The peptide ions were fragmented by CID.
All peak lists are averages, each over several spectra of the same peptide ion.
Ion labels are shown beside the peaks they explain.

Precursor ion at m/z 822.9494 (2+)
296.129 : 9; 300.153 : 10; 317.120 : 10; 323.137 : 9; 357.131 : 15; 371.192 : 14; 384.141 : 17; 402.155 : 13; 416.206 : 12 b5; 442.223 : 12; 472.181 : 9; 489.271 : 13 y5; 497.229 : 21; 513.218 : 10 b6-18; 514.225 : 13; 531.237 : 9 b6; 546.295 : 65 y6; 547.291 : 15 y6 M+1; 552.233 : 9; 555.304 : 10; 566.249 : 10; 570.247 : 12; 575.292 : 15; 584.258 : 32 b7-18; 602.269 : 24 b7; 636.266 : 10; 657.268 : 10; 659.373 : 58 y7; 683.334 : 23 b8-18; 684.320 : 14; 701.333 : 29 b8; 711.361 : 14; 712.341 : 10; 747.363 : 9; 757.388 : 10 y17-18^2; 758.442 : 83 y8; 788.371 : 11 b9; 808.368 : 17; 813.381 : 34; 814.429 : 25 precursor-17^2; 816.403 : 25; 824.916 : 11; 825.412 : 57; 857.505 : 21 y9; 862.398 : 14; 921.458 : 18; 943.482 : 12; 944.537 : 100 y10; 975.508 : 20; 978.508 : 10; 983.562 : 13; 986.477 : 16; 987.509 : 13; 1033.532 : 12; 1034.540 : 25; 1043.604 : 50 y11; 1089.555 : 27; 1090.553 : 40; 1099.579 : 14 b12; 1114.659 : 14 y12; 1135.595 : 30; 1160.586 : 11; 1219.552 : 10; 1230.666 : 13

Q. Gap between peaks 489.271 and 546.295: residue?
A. That is a gap of 57.024, so it matches glycine (G) (residue mass 57.021).

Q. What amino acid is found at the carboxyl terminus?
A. Residue: arginine (R).

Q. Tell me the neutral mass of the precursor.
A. That works out to 1643.884 Da: (m/z − 1.00728) × 2.

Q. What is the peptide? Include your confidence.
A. LSSGADAVSVVLGSAGVR
Certainty: 99%

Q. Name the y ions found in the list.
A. y5, y6, y7, y8, y9, y10, y11 and y12.